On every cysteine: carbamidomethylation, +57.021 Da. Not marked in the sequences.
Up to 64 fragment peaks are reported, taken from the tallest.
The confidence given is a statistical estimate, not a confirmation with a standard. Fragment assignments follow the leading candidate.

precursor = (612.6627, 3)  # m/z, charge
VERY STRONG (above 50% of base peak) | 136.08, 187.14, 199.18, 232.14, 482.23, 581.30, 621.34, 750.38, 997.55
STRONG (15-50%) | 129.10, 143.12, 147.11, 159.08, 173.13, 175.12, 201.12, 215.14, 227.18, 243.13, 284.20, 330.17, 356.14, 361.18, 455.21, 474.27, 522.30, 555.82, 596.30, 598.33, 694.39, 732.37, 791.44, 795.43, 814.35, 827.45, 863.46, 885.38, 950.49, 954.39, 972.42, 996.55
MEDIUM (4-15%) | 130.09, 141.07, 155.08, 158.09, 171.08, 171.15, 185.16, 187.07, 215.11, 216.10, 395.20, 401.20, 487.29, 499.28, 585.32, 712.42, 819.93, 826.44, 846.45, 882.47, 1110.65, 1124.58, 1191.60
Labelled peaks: 175.12 [y1 +R], 232.14 [y2 +G], 395.20 [y3 +Y], 482.23 [y4 +S], 581.30 [y5 +V], 694.39 [y6 +L], 795.43 [y7 +T], 882.47 [y8 +S], 227.18 [b2 +LL], 522.30 [b5 +SHA], 791.44 [b8 +PTA], 158.09 [y1-NH3], 215.11 [y2-NH3], 1124.58 [b11-H2O], 199.18 [a2], 136.08 [Y immonium]
Rank 1: LLSHAPTAYSTLVSYGR - confident, 99%
Modified residues: none; Formula: C83H130N22O25; Precursor error: +4.6 ppm; Matched intensity: 34%; Protein match: TIGR02265 family protein (MXAN_5830, Q1D056); Protein positions: 119-135; Protein's organism: Myxococcus xanthus; Order taken from the database: S3-A5, P6-A8
Probably co-isolated: MSHVSTGGGASLEFLEGR (3+, m/z 612.29): 356.14 [b3], 361.18 [y3], 455.21 [b4], 474.27 [y4], 621.34 [y5], 750.38 [y6], 814.35 [b9], 863.46 [y7], 885.38 [b10], 950.49 [y8], 972.42 [b11]

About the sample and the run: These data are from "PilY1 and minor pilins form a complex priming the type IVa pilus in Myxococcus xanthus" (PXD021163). The material is from Myxococcus xanthus DK 1622. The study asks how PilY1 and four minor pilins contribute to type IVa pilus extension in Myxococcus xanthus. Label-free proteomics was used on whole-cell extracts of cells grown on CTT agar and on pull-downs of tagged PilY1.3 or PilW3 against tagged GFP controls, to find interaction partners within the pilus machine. Experimental condition: strain: DK1622 derivative. Protein cleavage by trypsin. Data acquired on Q Exactive.